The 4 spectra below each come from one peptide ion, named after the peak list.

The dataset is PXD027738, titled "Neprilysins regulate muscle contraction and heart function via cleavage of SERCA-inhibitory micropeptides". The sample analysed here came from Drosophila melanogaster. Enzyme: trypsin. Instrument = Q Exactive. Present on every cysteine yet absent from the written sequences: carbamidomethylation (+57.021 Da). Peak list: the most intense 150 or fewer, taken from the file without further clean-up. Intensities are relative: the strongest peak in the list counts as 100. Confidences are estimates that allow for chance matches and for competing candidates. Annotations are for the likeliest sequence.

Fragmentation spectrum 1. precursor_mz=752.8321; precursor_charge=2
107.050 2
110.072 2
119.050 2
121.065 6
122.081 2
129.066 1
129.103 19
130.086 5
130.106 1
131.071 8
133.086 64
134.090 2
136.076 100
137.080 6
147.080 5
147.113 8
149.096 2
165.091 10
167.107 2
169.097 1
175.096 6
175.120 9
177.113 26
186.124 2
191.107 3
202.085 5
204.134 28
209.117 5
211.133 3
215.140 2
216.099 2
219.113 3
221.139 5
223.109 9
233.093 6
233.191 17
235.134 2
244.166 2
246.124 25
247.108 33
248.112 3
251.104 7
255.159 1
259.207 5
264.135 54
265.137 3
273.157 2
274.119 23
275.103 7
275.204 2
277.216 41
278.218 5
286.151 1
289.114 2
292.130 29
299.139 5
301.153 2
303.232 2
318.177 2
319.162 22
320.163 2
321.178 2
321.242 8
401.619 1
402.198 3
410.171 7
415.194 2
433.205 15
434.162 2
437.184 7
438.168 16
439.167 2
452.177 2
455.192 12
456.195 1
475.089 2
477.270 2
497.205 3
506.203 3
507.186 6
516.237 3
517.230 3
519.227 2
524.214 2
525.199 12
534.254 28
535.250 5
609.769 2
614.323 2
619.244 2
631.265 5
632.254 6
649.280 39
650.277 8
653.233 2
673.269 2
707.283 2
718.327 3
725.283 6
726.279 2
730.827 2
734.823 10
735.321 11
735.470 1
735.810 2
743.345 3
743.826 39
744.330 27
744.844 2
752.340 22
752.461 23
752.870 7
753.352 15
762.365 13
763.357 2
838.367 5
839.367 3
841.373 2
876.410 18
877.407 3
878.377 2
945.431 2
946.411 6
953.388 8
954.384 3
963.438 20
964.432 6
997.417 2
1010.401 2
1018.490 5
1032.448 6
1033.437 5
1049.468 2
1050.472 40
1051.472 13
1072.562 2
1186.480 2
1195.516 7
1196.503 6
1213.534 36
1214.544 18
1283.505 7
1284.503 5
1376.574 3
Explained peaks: 129.10 = y1-H2O; 130.09 = y1-NH3; 130.11 = y1-H2O M+1; 136.08 = immonium Y; 137.08 = immonium Y M+1; 147.11 = y1; 186.12 = y2-H2O; 204.13 = y2; 216.10 = int(TN); 223.11 = int(YS-CO); 233.09 = int(YS-H2O); 251.10 = int(YS); 264.14 = a2; 265.14 = a2 M+1; 274.12 = b2-H2O; 275.10 = b2-NH3; 289.11 = int(SSN); 292.13 = b2; 301.15 = y3-H2O; 319.16 = y3; 320.16 = y3 M+1; 402.20 = int(SSNI); 415.19 = y4-H2O; 433.21 = y4; 437.18 = b3-H2O; 438.17 = b3-NH3; 452.18 = int(YSSN); 455.19 = b3; 456.20 = b3 M+1; 516.24 = y5-H2O; 517.23 = y5-NH3; 524.21 = b4-H2O; 525.20 = b4-NH3; 534.25 = y5; 631.27 = y6-H2O; 632.25 = y6-NH3; 649.28 = y6; 650.28 = y6 M+1; 725.28 = b6-H2O; 743.83 = parent-H2O 2+; 744.33 = parent-H2O 2+ M+1; 762.37 = y7; 838.37 = b7-H2O; 839.37 = b7-H2O M+1; 876.41 = y8; 877.41 = y8 M+1; 945.43 = y9-H2O; 946.41 = y9-NH3; 963.44 = y9; 1033.44 = y10-NH3; 1050.47 = y10; 1051.47 = y10 M+1; 1195.52 = y11-H2O; 1196.50 = y11-NH3; 1213.53 = y11; 1214.54 = y11 M+1
Best candidate: QYYSSNIDTNN[Deamidated]GK
Confidence: 99%
Next best: none
Mass error: +1.2 ppm; Matched intensity: 59%; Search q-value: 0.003; From protein: Farmer, isoform I (frm, B7Z0B8); Precursor neutral mass: 1503.650 Da; Residues the ladder does not order: Q1-Y2

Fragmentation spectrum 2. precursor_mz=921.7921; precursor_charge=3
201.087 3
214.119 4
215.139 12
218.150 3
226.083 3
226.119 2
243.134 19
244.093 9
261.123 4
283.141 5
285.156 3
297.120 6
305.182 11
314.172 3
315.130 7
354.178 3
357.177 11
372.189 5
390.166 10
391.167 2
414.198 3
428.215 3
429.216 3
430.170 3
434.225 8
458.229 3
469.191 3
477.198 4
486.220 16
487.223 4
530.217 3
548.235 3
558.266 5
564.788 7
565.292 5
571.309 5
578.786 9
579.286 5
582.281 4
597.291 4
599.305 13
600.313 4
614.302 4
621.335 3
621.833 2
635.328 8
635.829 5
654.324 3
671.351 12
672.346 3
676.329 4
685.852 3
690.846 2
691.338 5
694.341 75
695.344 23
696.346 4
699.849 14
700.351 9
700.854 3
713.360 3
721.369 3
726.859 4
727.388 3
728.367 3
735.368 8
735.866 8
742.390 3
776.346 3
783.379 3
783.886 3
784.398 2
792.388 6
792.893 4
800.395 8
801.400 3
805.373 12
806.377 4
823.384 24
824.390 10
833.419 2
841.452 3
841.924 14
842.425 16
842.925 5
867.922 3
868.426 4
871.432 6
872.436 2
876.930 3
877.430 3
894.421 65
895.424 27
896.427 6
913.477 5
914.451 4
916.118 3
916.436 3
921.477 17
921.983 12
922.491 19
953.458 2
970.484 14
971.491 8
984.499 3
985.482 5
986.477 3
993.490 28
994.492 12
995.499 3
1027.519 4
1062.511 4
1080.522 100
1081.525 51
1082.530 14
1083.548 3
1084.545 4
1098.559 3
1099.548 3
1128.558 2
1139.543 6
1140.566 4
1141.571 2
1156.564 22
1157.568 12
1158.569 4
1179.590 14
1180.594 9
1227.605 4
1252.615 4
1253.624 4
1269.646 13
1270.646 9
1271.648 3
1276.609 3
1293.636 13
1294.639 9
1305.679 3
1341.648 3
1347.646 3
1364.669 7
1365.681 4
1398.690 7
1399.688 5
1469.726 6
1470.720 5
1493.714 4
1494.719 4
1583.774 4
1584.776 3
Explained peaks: 201.09 = int(EA); 214.12 = int(NV); 215.14 = a2; 218.15 = y2; 226.08 = int(EN-H2O); 243.13 = b2; 244.09 = int(EN); 261.12 = int(PY); 285.16 = int(ANV); 297.12 = int(EAN-H2O); 305.18 = y3; 314.17 = int(LEA); 315.13 = int(EAN); 354.18 = int(KNE-H2O); 357.18 = b3; 372.19 = int(KNE); 390.17 = int(EPY); 391.17 = int(EPY) M+1; 414.20 = int(EANV); 428.22 = int(LEAN); 429.22 = int(EWL); 430.17 = int(NEW); 434.23 = y4; 458.23 = a4; 469.19 = b4-NH3; 477.20 = int(PYES); 486.22 = b4; 487.22 = b4 M+1; 548.24 = int(PYESA); 558.27 = int(KNEW); 571.31 = a5; 578.79 = b9 2+; 579.29 = b9 2+ M+1; 582.28 = b5-NH3; 597.29 = y5; 599.31 = b5; 600.31 = b5 M+1; 635.33 = b10 2+; 635.83 = b10 2+ M+1; 676.33 = y6-H2O; 690.85 = b11-H2O 2+; 691.34 = b11-NH3 2+; 694.34 = y6; 695.34 = y6 M+1; 696.35 = y6 M+2; 699.85 = b11 2+; 700.35 = b11 2+ M+1; 700.85 = b11 2+ M+2; 726.86 = b12-NH3 2+; 735.37 = b12 2+; 735.87 = b12 2+ M+1; 783.38 = b13-H2O 2+; 783.89 = b13-H2O 2+ M+1; 792.39 = b13 2+; 792.89 = b13 2+ M+1; 805.37 = y7-H2O; 806.38 = y7-H2O M+1; 823.38 = y7; 824.39 = y7 M+1; 841.92 = b14 2+; 842.43 = b14 2+ M+1; 842.93 = b14 2+ M+2; 876.93 = b15-NH3 2+; 877.43 = b15-NH3 2+ M+1; 894.42 = y8; 895.42 = y8 M+1; 896.43 = y8 M+2; 953.46 = b8-NH3; 970.48 = b8; 971.49 = b8 M+1; 993.49 = y9; 994.49 = y9 M+1; 995.50 = y9 M+2; 1062.51 = y10-H2O; 1080.52 = y10; 1081.53 = y10 M+1; 1082.53 = y10 M+2; 1083.55 = b19 2+; 1139.54 = b9-NH3; 1156.56 = b9; 1157.57 = b9 M+1; 1158.57 = b9 M+2; 1179.59 = y11; 1180.59 = y11 M+1; 1252.62 = b10-NH3; 1253.62 = b10-NH3 M+1; 1269.65 = b10; 1270.65 = b10 M+1; 1271.65 = b10 M+2; 1276.61 = y12-NH3; 1293.64 = y12; 1294.64 = y12 M+1; 1347.65 = y13-NH3; 1364.67 = y13; 1365.68 = y13 M+1; 1398.69 = b11; 1399.69 = b11 M+1; 1469.73 = b12; 1470.72 = b12 M+1; 1493.71 = y14; 1494.72 = y14 M+1; 1583.77 = b13; 1584.78 = b13 M+1
Best candidate: LENEIKNEWLEANVSVAEPYESAK at M+1
Confidence: 99%
Next best: none
Matched intensity: 83%; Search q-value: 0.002; From protein: LD24714p (Prp40, Q9VQK5); Precursor neutral mass: 2762.354 Da (M+1 peak); Residues the ladder does not order: L1-E2, K6-E8, A23-K24

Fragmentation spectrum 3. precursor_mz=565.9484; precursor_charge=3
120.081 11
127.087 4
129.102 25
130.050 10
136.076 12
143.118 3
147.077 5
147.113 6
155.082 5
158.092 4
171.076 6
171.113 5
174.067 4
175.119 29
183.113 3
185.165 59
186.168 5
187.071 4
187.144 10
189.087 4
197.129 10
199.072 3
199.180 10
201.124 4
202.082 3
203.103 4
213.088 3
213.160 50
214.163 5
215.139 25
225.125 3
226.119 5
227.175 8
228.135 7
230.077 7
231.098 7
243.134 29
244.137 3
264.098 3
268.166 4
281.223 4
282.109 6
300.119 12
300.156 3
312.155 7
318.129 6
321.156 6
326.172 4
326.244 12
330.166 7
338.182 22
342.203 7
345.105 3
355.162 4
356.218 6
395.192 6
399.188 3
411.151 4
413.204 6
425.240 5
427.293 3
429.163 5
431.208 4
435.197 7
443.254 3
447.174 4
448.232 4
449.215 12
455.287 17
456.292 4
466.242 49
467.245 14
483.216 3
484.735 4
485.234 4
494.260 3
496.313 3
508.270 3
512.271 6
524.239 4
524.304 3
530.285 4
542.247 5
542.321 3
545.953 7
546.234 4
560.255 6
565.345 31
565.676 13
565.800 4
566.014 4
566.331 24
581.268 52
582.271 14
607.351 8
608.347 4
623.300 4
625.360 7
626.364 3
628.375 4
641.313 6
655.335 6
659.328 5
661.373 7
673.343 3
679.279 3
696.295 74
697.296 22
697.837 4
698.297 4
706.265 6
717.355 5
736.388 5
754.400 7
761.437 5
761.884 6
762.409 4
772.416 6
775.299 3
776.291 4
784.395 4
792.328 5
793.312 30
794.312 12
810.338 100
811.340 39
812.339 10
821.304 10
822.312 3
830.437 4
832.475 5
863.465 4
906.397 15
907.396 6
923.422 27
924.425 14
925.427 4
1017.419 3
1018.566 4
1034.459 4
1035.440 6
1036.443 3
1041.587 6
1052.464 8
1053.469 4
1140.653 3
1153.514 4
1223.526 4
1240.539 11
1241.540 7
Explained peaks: 136.08 = immonium Y; 158.09 = y1-NH3; 171.08 = int(ST-H2O); 175.12 = y1; 185.17 = a2; 186.17 = a2 M+1; 189.09 = int(ST); 199.18 = int(LI-CO); 202.08 = int(ND-CO); 203.10 = int(TE-CO); 213.09 = int(TE-H2O); 213.16 = b2; 214.16 = b2 M+1; 215.14 = int(IE-CO); 225.13 = int(IE-H2O); 227.18 = int(LI); 228.14 = int(LN); 230.08 = int(ND); 231.10 = int(TE); 243.13 = int(IE); 244.14 = int(IE) M+1; 300.12 = int(EST-H2O); 312.16 = int(IES-H2O); 318.13 = int(EST); 321.16 = y2-NH3; 326.24 = b3; 330.17 = int(IES); 338.18 = y2; 345.11 = int(NDD); 356.22 = int(LIE); 427.29 = a4; 443.25 = int(LIES); 447.17 = int(ESTE); 448.23 = y3-H2O; 449.22 = y3-NH3; 455.29 = b4; 456.29 = b4 M+1; 466.24 = y3; 467.25 = y3 M+1; 524.30 = b5-H2O; 542.32 = b5; 581.27 = y4; 582.27 = y4 M+1; 625.36 = b6-H2O; 626.36 = b6-H2O M+1; 696.30 = y5; 697.30 = y5 M+1; 698.30 = y5 M+2; 754.40 = b7-H2O; 772.42 = b7; 792.33 = y6-H2O; 793.31 = y6-NH3; 794.31 = y6-NH3 M+1; 810.34 = y6; 811.34 = y6 M+1; 812.34 = y6 M+2; 906.40 = y7-NH3; 907.40 = y7-NH3 M+1; 923.42 = y7; 924.43 = y7 M+1; 925.43 = y7 M+2; 1034.46 = y8-H2O; 1035.44 = y8-NH3; 1036.44 = y8-NH3 M+1; 1052.46 = y8; 1053.47 = y8 M+1; 1153.51 = y9; 1223.53 = y10-NH3; 1240.54 = y10; 1241.54 = y10 M+1
Best candidate: VLIESTELNDDQYR at M+1
Confidence: 99%
Next best: none
Matched intensity: 68%; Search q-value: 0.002; From protein: Isoform 11c of Myosin heavy chain, muscle (Mhc, P05661-11); Precursor neutral mass: 1694.823 Da (M+1 peak); Residues the ladder does not order: V1-L2

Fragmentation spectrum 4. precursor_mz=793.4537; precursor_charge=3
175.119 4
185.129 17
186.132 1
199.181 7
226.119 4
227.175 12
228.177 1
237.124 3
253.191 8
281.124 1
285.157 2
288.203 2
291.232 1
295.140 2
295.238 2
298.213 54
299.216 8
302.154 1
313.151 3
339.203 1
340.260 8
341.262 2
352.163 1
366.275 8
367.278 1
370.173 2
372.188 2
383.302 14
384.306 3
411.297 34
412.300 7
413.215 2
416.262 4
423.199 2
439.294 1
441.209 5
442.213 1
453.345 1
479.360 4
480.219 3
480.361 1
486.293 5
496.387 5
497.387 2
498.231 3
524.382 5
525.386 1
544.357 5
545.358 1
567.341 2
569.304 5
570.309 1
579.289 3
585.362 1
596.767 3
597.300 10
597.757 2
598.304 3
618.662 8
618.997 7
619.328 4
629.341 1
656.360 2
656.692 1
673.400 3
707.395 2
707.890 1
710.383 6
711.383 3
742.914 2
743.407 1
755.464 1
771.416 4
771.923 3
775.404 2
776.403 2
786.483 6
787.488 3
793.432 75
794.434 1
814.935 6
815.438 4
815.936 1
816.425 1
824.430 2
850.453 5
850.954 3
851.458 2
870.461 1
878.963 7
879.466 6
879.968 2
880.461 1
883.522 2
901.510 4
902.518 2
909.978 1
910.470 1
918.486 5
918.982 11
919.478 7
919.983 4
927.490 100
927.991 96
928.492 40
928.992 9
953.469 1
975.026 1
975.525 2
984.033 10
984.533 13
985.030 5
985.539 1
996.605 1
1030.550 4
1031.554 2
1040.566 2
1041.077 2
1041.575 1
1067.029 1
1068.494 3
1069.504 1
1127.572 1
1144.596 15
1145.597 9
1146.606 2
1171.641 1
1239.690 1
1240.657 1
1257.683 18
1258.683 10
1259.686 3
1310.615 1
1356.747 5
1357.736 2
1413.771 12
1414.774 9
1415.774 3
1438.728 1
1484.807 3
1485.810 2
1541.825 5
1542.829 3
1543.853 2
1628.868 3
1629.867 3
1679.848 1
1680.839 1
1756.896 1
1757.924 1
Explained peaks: 175.12 = y1; 185.13 = b2; 186.13 = b2 M+1; 199.18 = int(LL-CO); 226.12 = int(PGA); 227.18 = int(LL); 228.18 = int(LL) M+1; 285.16 = int(GAGV); 288.20 = y2; 298.21 = b3; 299.22 = b3 M+1; 313.15 = int(PGAS); 339.20 = int(LPGA); 340.26 = int(LLL); 341.26 = int(LLL) M+1; 370.17 = int(PGASG); 383.30 = a4; 384.31 = a4 M+1; 411.30 = b4; 412.30 = b4 M+1; 416.26 = y3; 441.21 = int(PGASGA); 442.21 = int(PGASGA) M+1; 496.39 = a5; 497.39 = a5 M+1; 524.38 = b5; 525.39 = b5 M+1; 544.36 = y4; 545.36 = y4 M+1; 629.34 = y10 2+; 673.40 = y5; 707.40 = y12 2+; 742.91 = y13 2+; 771.42 = y14 2+; 771.92 = y14 2+ M+1; 786.48 = y6; 787.49 = y6 M+1; 814.94 = y15 2+; 815.44 = y15 2+ M+1; 815.94 = y15 2+ M+2; 850.45 = y16 2+; 850.95 = y16 2+ M+1; 851.46 = y16 2+ M+2; 878.96 = y17 2+; 879.47 = y17 2+ M+1; 879.97 = y17 2+ M+2; 901.51 = y7; 902.52 = y7 M+1; 918.49 = y18-H2O 2+; 918.98 = y18-NH3 2+; 919.48 = y18-NH3 2+ M+1; 919.98 = y18-NH3 2+ M+2; 927.49 = y18 2+; 927.99 = y18 2+ M+1; 928.49 = y18 2+ M+2; 928.99 = y18 2+ M+3; 975.03 = y19-H2O 2+; 975.53 = y19-NH3 2+; 984.03 = y19 2+; 984.53 = y19 2+ M+1; 985.03 = y19 2+ M+2; 985.54 = y19 2+ M+3; 1030.55 = y8; 1031.55 = y8 M+1; 1040.57 = y20 2+; 1041.08 = y20 2+ M+1; 1041.58 = y20 2+ M+2; 1127.57 = y9-NH3; 1144.60 = y9; 1145.60 = y9 M+1; 1146.61 = y9 M+2; 1240.66 = y10-NH3; 1257.68 = y10; 1258.68 = y10 M+1; 1259.69 = y10 M+2; 1356.75 = y11; 1413.77 = y12; 1414.77 = y12 M+1; 1415.77 = y12 M+2; 1484.81 = y13; 1485.81 = y13 M+1; 1541.83 = y14; 1542.83 = y14 M+1; 1628.87 = y15; 1629.87 = y15 M+1
Best candidate: LALLLPGASGAGVINEDLEKQLR at M+1
Confidence: 99%
Next best: none
Matched intensity: 76%; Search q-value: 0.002; From protein: Serine/arginine repetitive matrix protein 1 (Srrm1, Q9VU43); Precursor neutral mass: 2377.339 Da (M+1 peak); Residues the ladder does not order: L1-A2